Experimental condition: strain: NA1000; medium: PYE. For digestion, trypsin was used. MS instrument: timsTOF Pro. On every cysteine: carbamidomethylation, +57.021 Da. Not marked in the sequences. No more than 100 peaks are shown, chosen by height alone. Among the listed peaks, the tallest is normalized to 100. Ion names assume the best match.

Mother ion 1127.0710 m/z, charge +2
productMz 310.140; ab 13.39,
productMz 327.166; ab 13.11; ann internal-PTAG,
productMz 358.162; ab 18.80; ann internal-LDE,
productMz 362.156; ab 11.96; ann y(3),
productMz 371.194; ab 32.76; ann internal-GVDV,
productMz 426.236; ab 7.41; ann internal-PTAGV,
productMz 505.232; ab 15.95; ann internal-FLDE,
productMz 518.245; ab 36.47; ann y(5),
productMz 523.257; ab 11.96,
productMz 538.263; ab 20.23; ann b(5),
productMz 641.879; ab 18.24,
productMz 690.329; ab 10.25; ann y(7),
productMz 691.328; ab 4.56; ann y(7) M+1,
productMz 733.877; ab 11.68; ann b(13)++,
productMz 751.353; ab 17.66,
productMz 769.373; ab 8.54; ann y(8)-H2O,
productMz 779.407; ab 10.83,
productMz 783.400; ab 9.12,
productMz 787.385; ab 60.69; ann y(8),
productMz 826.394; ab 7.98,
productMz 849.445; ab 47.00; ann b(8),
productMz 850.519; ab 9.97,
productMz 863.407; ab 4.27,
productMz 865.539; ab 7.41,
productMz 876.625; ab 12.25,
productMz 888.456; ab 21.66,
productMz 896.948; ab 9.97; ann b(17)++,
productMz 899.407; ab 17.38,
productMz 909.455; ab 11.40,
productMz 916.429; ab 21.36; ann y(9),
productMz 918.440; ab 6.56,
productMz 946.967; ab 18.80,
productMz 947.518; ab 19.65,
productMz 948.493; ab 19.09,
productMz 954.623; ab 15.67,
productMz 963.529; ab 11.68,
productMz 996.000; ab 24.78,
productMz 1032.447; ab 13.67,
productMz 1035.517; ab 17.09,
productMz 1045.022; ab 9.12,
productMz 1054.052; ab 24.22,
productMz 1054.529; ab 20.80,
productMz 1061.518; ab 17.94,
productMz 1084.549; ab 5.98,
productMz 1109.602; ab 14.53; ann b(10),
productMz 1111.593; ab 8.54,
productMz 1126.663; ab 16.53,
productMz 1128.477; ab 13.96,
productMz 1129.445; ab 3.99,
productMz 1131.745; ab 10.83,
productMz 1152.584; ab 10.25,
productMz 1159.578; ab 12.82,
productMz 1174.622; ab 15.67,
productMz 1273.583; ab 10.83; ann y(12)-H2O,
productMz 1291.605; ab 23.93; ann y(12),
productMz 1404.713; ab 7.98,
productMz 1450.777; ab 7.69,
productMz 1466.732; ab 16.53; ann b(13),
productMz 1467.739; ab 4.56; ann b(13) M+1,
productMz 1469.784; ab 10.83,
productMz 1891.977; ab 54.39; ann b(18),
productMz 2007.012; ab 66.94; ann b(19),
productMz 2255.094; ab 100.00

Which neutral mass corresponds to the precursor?
2252.127 Da, from (m/z − 1.00728) × 2.

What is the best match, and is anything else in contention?
ALSHEPTILFLDEPTAGVDVE
Estimated confidence: 0.99
Not ruled out: none